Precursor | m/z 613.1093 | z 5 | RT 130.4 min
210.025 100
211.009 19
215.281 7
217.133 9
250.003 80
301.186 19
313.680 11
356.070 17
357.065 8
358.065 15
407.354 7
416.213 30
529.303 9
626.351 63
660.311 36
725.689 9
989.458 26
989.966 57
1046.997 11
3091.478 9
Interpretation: AVQDRANEFHVRYFEDITPFPLN[+0.9840]GPK
Chance of being right: 60%
Assigned peaks: 301.19 (y3), 313.68 (y6(2+)), 416.21 (y4), 529.30 (y5), 626.35 (y6), 989.46 (b16(2+)), 989.97 (b16(2+) iso1)

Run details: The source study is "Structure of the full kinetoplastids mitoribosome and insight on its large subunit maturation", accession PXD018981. The study's record names Leishmania tarentolae and Trypanosoma cruzi cruzi. Digestion enzyme: trypsin. Spectrometer: Q Exactive.